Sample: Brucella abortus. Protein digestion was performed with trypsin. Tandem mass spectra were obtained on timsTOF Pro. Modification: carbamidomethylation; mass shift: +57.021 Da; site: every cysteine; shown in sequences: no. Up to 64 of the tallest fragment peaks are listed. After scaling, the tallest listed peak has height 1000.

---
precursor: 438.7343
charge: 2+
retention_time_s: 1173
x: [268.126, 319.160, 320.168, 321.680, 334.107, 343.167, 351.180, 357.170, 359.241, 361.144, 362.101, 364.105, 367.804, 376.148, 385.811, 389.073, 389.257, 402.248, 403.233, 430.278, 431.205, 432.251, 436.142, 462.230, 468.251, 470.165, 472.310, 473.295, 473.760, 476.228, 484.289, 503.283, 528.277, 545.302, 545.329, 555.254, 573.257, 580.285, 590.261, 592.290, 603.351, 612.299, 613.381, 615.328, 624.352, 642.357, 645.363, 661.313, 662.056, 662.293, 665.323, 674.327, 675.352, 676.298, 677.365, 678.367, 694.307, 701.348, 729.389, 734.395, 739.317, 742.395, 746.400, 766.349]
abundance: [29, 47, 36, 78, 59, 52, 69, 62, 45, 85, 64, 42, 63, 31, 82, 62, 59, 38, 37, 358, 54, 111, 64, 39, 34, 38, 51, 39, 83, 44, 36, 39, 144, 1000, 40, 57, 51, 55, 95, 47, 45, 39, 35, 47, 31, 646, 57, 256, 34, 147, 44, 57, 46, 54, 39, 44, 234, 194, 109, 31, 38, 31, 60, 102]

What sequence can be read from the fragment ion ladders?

For precursor m/z 438.7343 and charge 2+: neutral mass 875.454 Da.

y series, C-terminal end first, starting from the mass of water plus a proton (19.018):
y ion 359.241: +340.223 = unidentified residues
y ion 430.278: +71.037 = A
y ion 545.302: +115.024 = perhaps D
y ion 642.357: +97.055 = P
y ion 729.389: +87.032 = S
From the last y ion to the whole peptide (MH+): 147.07 = F

Result: FSP<gap 115.024>A<gap 340.223>, incomplete where a mass is shown.

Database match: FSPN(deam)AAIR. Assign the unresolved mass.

- N(deam): calculated 115.027, observed 115.024
- AIR: calculated 340.222, observed 340.223
Calculated mass 875.450 Da; observed 875.454 Da.

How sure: 99%
Marked peaks: {"545.302": "y(5)", "642.357": "y(6)", "430.278": "y(4)", "528.277": "y(5)-NH3", "729.389": "y(7)", "321.680": "y(6)²⁺", "359.241": "y(3)"}